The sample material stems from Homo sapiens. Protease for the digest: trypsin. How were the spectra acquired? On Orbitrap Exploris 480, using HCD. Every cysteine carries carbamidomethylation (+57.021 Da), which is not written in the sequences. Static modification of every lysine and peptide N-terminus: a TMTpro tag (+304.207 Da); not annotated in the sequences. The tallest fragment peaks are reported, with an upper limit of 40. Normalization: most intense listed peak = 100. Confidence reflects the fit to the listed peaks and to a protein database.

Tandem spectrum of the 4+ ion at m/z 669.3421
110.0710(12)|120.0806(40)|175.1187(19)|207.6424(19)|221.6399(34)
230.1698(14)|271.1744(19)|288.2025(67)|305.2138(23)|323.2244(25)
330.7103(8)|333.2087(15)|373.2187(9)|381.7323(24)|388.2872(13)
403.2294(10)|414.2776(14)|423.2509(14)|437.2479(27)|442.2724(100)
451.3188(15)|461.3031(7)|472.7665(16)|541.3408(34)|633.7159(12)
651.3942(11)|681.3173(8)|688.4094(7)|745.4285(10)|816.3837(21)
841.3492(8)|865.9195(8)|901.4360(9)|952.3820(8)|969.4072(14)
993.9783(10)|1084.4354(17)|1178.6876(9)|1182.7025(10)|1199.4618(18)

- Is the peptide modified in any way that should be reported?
  Yes. Modification entry: deamidation on N9.

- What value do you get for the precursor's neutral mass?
  2673.339 Da, calculated as (m/z − 1.00728) × 4.

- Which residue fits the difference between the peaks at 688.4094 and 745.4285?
  Observed difference: 57.0191. Matching residue: glycine (G). Residue mass: 57.0215.

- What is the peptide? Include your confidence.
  {"HVFGQAVKN(deam)DQCYDDIR": 0.99}

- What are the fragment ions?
  442.2724	b1
288.2025	y2
120.0806	imm. F
541.3408	b2
221.6399	b1 2+
437.2479	b5 2+
305.2138	whole tag
816.3837	y10 2+
175.1187	y1
271.1744	b2 2+
1199.4618	y9
1084.4354	y8
472.7665	b6 2+
414.2776	a1
969.4072	y7
110.0710	imm. H
403.2294	y3
993.9783	y14 2+
745.4285	b4
373.2187	b4 2+
901.4360	y12 2+
865.9195	y11 2+
952.3820	y7-NH3
841.3492	y6
681.3173	y5
688.4094	b3